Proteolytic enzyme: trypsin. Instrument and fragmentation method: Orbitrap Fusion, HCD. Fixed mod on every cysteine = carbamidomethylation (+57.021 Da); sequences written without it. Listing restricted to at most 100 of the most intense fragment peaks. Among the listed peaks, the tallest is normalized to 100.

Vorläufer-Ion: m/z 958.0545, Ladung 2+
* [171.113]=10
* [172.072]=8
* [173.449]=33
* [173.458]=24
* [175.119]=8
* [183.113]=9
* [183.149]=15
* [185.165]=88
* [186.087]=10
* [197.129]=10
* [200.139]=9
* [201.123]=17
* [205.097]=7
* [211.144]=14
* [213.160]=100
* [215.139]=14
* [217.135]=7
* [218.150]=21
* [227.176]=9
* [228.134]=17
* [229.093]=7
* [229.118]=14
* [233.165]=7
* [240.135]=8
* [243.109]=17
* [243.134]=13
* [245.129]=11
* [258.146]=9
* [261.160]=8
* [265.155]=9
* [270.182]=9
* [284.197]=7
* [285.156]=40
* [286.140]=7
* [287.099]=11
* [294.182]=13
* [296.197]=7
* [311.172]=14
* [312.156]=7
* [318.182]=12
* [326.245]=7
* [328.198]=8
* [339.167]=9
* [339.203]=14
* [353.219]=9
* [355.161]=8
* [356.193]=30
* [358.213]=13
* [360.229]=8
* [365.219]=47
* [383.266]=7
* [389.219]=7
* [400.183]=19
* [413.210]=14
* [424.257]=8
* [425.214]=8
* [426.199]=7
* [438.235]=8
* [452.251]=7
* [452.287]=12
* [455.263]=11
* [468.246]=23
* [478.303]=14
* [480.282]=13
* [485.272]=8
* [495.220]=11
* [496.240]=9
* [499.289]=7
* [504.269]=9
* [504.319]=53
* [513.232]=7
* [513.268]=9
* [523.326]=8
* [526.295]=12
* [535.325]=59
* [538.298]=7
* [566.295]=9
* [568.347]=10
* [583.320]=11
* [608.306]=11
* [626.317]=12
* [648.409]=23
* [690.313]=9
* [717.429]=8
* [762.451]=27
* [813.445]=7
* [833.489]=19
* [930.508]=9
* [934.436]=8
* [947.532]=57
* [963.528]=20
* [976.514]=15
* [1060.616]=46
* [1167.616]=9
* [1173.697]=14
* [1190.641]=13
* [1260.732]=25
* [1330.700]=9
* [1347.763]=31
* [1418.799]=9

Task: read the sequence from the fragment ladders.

Taking the precursor at m/z 958.0545 with its charge of 2+, we get a neutral mass of 1914.094 Da.

y ladder from the C-terminus, baseline water + proton = 19.018:
y2 218.150: +199.132 = a gap consistent with A + K
y3 365.219: +147.069 = F
y4 478.303: +113.084 = L/I
y5 535.325: +57.022 = G
y6 648.409: +113.084 = L/I
y7 762.451: +114.042 = N
y8 833.489: +71.038 = A
y9 947.532: +114.043 = N
y10 1060.616: +113.084 = L/I
y11 1173.697: +113.081 = L/I
y12 1260.732: +87.035 = S
y13 1347.763: +87.031 = S
y14 1418.799: +71.036 = A
The gap from the last y ion to the whole peptide (MH+) is 496.30, which corresponds to a stretch that the mass alone does not identify

b ladder, starting at 1.007 for a proton, read from the N-terminus:
b2 213.160: +212.153 = a gap consistent with L/I + V
b3 326.245: +113.085 = L/I
b4 383.266: +57.021 = G
b6 568.347: +185.081 = a gap consistent with A + N, or G + Q

b 383.266 plus y 1418.799 differs from the neutral mass plus two protons by 114.04 = N

Reading, N- to C-terminus: (212.153 Da)LGNASSLLNANLGLF(199.132 Da) (unresolved stretches are given as masses). L is written for L/I.

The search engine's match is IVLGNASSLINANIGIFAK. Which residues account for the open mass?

IV weighs 212.152, for the gap of 212.153.
AK weighs 199.132, for the gap of 199.132.
Total: 1914.094 Da calculated, 1914.094 Da from the precursor.

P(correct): 99%
Interpreted peaks:
| m/z | ion |
|---|---|
| 171.113 | int LG |
| 172.072 | int GN |
| 185.165 | a2+ |
| 186.087 | int NA |
| 200.139 | y2-H2O+ |
| 201.123 | y2-NH3+ |
| 213.160 | b2+ |
| 218.150 | y2+ |
| 227.176 | int LI |
| 228.134 | int IN |
| 233.165 | int IF-CO |
| 243.109 | int GNA |
| 261.160 | int IF |
| 270.182 | int VLG |
| 284.197 | int IGI |
| 285.156 | int LGN |
| 318.182 | int GIF |
| 326.245 | b3+ |
| 356.193 | int LGNA |
| 365.219 | y3+ |
| 383.266 | b4+ |
| 389.219 | int GIFA |
| 478.303 | y4+ |
| 480.282 | b5-NH3+ |
| 535.325 | y5+ |
| 568.347 | b6+ |
| 648.409 | y6+ |
| 762.451 | y7+ |
| 833.489 | y8+ |
| 930.508 | y9-NH3+ |
| 947.532 | y9+ |
| 1060.616 | y10+ |
| 1173.697 | y11+ |
| 1260.732 | y12+ |
| 1347.763 | y13+ |
| 1418.799 | y14+ |